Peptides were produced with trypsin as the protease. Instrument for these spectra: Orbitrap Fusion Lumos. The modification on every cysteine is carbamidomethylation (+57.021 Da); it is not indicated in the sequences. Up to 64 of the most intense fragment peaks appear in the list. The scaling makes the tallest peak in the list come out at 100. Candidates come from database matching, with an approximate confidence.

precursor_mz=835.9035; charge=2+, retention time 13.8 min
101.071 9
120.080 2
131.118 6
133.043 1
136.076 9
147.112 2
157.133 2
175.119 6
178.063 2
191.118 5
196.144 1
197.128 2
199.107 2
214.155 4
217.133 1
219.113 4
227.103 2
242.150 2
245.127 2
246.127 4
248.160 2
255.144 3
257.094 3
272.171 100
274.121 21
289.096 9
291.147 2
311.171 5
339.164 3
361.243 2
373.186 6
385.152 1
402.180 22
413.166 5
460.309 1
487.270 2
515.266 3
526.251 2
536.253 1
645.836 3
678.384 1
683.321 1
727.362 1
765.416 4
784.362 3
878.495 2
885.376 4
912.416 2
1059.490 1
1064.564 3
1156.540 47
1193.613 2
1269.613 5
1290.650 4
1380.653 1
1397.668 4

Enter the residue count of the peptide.
Its length is 13 residues.

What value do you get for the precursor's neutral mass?
Multiplying (m/z − 1.00728) by 2 gives a neutral mass of 1669.792 Da.

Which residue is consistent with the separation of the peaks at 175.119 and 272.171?
The interval measures 97.052 and matches proline (P), residue mass 97.053.

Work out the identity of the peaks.
mz,ion
272.171,y2
1156.540,y9
402.180,b3
274.121,b2
101.071,imm. Q
289.096,internal CQ
136.076,imm. Y
373.186,internal PFQ
175.119,y1
1269.613,y10
214.155,internal QL-CO
246.127,a2
784.362,y6
515.266,b4
255.144,y2-NH3
242.150,internal QL
120.080,imm. F
912.416,y7
487.270,a4
245.127,internal PF
217.133,internal PF-CO
683.321,internal PFQYF
1059.490,y8
1380.653,y11-NH3
536.253,internal PFQY
385.152,b3-NH3
133.043,imm. C(cam)

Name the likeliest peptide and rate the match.
LCQLPFQYFSDPR (firm)

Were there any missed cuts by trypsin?
There are none.

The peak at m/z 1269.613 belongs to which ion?
That's y10 at m/z 1269.613, in other words the last 10 residues (LPFQYFSDPR), charge 1+.

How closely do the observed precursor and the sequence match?
Compared with the calculated m/z (835.9034), the error amounts to +0.1 ppm.

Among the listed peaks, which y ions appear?
y1, y2, y6, y7, y8, y9 and y10.